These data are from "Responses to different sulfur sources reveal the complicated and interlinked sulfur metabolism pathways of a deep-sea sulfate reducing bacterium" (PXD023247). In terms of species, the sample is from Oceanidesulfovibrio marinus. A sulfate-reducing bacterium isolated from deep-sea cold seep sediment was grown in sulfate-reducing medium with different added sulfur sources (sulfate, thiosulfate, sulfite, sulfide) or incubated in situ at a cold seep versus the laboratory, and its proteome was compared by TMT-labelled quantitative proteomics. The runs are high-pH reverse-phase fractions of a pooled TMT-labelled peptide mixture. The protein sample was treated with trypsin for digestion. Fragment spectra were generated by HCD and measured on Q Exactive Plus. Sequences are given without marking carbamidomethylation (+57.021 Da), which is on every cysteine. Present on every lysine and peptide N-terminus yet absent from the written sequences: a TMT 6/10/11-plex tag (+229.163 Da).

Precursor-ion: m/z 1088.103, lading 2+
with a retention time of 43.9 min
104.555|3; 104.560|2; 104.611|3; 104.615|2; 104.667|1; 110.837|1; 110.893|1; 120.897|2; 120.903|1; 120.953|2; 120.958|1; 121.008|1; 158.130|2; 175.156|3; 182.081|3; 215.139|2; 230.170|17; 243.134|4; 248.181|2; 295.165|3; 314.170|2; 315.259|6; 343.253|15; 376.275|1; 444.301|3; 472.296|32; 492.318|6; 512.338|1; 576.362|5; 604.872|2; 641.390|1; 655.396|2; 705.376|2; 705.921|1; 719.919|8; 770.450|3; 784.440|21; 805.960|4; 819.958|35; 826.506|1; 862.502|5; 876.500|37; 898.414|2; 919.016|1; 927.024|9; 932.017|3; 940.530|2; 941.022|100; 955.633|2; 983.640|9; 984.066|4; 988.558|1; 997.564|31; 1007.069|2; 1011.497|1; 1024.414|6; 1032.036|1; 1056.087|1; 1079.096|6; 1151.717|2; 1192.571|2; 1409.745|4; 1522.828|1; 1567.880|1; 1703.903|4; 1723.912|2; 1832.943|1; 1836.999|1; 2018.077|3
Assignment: IEPGKPAGTEEALEIY (confident, 99%)
Modifications: only the fixed ones | Molecular formula: C93[13C]8H161N19[15N]2O31 | Calculated mass: 2174.1876 Da | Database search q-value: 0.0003 | Cleavage: one end was not made by the enzyme | Residues the ladder does not order: P3-K5, P6-A7
Matched peaks: 182.08 y1 +Y | 295.17 y2 +I | 1192.57 y11 | 1703.90 y14 +PGK | 1832.94 y15 +E | 343.25 b1 +I | 472.30 b2 +E | 1151.72 b7 | 604.87 b8^2 +G | 655.40 b9^2 +T | 719.92 b10^2 +E | 1567.88 b11 +E | 784.44 b11^2 | 819.96 b12^2 +A | 876.50 b13^2 +L | 941.02 b14^2 +E | 997.56 b15^2 +I | 932.02 b14-18^2 | 988.56 b15-18^2 | 315.26 a1 | 444.30 a2 | 1079.10 prec-18^2 | 215.14 int. LE-28 | 243.13 int. LE | 314.17 int. EAL | 512.34 int. PGK | 230.17 whole tag